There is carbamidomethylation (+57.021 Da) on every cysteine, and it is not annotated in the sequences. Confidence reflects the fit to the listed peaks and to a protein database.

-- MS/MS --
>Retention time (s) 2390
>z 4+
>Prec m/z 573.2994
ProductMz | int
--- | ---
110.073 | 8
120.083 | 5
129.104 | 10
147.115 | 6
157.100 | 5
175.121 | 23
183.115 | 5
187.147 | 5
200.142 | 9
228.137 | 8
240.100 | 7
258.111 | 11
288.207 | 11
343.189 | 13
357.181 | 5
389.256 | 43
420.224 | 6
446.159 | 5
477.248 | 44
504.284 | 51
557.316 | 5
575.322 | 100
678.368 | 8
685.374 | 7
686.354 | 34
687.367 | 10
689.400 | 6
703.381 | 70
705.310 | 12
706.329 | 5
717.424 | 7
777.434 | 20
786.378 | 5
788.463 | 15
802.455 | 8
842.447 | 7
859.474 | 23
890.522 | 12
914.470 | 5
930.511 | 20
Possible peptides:
1) TMAPSTAVTARLCAGVQADTLR | 90%
Elemental formula: C94H164N30O32S2; Calculated monoisotopic mass: 2289.1569 Da; Error: +5.0 ppm; Backbone bonds with an ion: 9 of 21; From protein: Tubulin monoglycylase TTLL3 (TTLL3, Q9Y4R7); Species: Homo sapiens; Observed mass: 2289.168 Da
Identified fragments: y5 575.322 | y6 703.381 | y4 504.284 | y3 389.256 | y6-NH3 686.354 | y8 859.474 | y1 175.121 | y9 930.511 | y6-H2O++ 343.189 | y2 288.207 | GV-CO internal 129.104 | VQ-CO internal 200.142 | y7 802.455 | VQ internal 228.137 | y6-H2O 685.374 | y8-NH3 842.447 | GV internal 157.100 | APST internal 357.181 | y5-H2O 557.316

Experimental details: Sample species: Homo sapiens. Fragmentation type: HCD.